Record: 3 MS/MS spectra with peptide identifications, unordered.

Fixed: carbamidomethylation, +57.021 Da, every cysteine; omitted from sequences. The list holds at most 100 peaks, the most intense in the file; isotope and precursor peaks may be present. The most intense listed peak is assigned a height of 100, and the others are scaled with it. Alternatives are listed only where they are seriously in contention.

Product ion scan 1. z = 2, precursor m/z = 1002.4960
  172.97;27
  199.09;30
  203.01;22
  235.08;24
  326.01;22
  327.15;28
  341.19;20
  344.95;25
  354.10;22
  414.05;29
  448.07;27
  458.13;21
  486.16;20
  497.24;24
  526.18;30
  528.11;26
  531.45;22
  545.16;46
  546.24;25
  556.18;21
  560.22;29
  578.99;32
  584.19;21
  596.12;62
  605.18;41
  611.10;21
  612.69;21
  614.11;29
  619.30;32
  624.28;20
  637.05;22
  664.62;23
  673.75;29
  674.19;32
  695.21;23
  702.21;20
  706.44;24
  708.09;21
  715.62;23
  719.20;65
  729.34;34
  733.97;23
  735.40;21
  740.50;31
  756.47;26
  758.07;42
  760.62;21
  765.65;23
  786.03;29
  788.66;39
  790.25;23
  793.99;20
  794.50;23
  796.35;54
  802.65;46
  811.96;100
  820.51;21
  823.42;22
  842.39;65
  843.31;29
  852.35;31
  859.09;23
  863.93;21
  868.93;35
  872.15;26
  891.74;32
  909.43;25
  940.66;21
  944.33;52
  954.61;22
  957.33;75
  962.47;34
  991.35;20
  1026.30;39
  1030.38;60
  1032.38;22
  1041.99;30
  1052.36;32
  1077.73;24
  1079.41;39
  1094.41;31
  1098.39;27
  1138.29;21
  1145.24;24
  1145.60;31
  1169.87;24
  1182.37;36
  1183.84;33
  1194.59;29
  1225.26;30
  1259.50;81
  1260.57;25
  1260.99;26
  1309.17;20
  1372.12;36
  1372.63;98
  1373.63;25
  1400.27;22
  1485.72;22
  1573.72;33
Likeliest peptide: SSEQSIINDSTPSLQLER
Est. probability: 90%
Alternatives: none
Precursor error: -1.6 ppm; Observed mass: 2002.977 Da; Residues the ladder does not order: S1-S5, S10-T11, P12-L14, Q15-R18
Annotation:
- y4, 545.16
- y7, 842.39
- y9, 1030.38
- y10, 1145.60
- y11, 1259.50
- y12, 1372.63
- y13, 1485.72
- b4-H2O, 414.05
- b6-H2O, 614.11
- b9-NH3, 957.33
- y7 isotope, 843.31
- y11 isotope, 1260.57
- y12 isotope, 1373.63

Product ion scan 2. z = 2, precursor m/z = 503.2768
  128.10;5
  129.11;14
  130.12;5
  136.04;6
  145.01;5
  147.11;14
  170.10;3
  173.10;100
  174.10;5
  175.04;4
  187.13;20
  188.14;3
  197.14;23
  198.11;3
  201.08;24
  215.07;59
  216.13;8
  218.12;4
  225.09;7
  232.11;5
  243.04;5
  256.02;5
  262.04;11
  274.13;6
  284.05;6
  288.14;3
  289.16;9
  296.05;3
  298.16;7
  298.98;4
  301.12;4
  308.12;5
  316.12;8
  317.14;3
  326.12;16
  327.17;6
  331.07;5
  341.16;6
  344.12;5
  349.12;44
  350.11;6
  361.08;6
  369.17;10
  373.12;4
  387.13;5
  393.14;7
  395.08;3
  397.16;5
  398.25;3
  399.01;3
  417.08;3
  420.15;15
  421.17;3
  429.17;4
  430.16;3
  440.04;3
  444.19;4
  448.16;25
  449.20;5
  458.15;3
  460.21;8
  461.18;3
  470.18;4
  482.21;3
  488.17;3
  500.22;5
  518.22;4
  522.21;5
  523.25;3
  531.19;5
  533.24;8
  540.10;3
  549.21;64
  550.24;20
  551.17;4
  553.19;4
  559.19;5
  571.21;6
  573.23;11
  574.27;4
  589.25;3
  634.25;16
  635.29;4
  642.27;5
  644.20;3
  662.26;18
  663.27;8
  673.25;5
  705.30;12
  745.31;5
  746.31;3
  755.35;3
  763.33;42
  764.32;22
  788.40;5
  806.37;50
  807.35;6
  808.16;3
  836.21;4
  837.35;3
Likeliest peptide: EITLTVSDK
Est. probability: 99%
Alternatives: none
Precursor error: +0.1 ppm; Observed mass: 1004.539 Da; Residues the ladder does not order: E1-I2
Annotation:
- y1, 147.11
- y2, 262.04
- y3, 349.12
- y4, 448.16
- y5, 549.21
- y6, 662.26
- y7, 763.33
- b2, 243.04
- b3, 344.12
- y1-H2O, 129.11
- y3-H2O, 331.07
- y5-H2O, 531.19
- y7-H2O, 745.31
- b2-H2O, 225.09
- b3-H2O, 326.12
- a2, 215.07
- a3, 316.12
- y3 isotope, 350.11
- y4 isotope, 449.20
- y5 isotope, 550.24
- y6 isotope, 663.27
- y7 isotope, 764.32

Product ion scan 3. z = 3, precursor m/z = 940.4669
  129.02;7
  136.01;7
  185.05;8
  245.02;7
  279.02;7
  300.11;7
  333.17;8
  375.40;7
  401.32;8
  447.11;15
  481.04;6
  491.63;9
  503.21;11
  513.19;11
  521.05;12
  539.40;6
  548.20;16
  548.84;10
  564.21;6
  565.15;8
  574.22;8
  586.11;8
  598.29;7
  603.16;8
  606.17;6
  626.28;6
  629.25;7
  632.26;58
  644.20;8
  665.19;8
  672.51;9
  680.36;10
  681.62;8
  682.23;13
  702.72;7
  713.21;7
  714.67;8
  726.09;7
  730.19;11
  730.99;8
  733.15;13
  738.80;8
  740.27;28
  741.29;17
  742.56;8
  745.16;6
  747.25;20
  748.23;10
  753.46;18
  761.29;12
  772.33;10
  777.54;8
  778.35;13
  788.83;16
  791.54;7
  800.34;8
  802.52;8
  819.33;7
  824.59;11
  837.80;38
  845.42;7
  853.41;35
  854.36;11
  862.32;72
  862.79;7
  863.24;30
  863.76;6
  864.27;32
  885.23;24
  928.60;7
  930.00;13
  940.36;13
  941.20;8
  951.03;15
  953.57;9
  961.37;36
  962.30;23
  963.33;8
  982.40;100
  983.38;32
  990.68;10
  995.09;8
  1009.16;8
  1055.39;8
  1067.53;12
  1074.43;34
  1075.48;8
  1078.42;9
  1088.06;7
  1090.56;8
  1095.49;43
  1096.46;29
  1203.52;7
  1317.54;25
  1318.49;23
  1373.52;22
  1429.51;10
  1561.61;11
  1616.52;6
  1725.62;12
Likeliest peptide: LRQDLNLEIYDEGGELVDDGKNTGR
Est. probability: 99%
Alternatives: none
Precursor error: +2.0 ppm; Observed mass: 2818.379 Da; Residues the ladder does not order: L1-D4, G20-K21, T23-R25
Annotation:
- y3, 333.17
- y4, 447.11
- y6, 632.26
- y7, 747.25
- y8, 862.32
- y9, 961.37
- y9^2+, 481.04
- y10, 1074.43
- y11, 1203.52
- y13, 1317.54
- y15, 1561.61
- y16^2+, 862.79
- b4, 513.19
- b5, 626.28
- b6, 740.27
- b7, 853.41
- b8, 982.40
- b8^2+, 491.63
- b9, 1095.49
- b9^2+, 548.20
- b11, 1373.52
- b16^2+, 930.00
- y14-NH3, 1429.51
- b9-NH3, 1078.42
- b15-H2O^2+, 864.27
- a5, 598.29
- a9, 1067.53
- imm. Y, 136.01
- b6 isotope, 741.29
- y7 isotope, 748.23
- b7 isotope, 854.36
- y9 isotope, 962.30
- b8 isotope, 983.38
- y10 isotope, 1075.48
- b9 isotope, 1096.46
- y13 isotope, 1318.49

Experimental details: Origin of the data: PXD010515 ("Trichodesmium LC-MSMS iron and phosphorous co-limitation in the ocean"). Origin (species): Trichodesmium erythraeum IMS101. Trichodesmium erythraeum IMS101 was grown under replete, iron-limited, phosphorus-limited and Fe/P co-limited conditions. Cell lines had been selected under 380 or 750 ppm CO2 for about 7 years. The study compares label-free proteomes across nutrient and CO2 treatments with three biological replicates each. Experimental condition: strain: IMS101. The enzyme used for digestion was trypsin. Spectra from Orbitrap Fusion. Fragments were measured at unit resolution, so match them within 0.5 m/z.